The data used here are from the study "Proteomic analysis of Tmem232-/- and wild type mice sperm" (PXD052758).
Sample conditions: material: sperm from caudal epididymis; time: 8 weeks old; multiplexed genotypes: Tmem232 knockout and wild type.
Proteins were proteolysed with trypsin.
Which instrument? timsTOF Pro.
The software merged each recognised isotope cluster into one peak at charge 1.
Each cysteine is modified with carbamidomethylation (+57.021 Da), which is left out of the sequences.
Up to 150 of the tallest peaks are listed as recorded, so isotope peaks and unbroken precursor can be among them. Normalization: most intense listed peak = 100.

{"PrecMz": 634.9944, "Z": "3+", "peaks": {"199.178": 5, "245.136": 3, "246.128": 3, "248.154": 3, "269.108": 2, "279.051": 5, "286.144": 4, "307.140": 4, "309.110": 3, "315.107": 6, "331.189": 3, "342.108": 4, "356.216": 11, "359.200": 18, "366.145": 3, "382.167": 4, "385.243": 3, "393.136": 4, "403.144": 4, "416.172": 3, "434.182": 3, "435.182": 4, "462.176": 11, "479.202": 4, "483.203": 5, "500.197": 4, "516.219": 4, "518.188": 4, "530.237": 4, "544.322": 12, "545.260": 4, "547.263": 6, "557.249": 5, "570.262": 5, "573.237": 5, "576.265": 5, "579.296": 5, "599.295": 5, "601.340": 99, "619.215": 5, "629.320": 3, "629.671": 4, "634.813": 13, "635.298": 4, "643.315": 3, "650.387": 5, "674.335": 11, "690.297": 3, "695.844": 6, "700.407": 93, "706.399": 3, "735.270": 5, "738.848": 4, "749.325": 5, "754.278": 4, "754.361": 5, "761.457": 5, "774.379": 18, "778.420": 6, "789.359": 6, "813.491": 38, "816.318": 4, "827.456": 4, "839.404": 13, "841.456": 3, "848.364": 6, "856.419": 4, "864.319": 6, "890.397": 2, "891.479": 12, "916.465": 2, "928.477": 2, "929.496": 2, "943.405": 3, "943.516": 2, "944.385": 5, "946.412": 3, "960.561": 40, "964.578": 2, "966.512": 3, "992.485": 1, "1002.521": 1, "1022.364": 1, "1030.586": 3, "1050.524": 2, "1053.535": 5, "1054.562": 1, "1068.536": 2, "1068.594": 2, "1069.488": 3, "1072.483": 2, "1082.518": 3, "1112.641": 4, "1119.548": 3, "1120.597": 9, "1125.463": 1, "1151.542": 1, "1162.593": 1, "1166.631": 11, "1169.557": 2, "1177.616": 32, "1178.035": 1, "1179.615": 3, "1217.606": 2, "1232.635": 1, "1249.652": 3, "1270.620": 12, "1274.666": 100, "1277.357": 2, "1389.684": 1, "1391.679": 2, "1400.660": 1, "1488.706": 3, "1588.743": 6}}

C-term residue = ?
R (arginine).

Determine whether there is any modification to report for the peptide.
None to report.

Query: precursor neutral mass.
1901.961 Da; that is (m/z − 1.00728) times 3.

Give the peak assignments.
359.200 y3, 544.322 y5, 601.340 y6, 700.407 y7, 813.491 y8, 960.561 y9, 1120.597 y10, 1177.616 y11, 1274.666 y12, 1389.684 y13, 774.379 y15^2, 356.216 b3, 629.320 b6, 943.405 b9, 943.516 y9-17, 1072.483 b10-18, 856.419 b17-17^2, 199.178 a2, 403.144 int EASD, 462.176 int PGCF, 674.335 int PGCFLV

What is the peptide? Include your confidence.
ILEASDPGCFLVGGKPSR (confidence 99%)

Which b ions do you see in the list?
b3, b6 and b9.

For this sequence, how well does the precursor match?
We calculate m/z 634.9963, so the error is -2.9 ppm.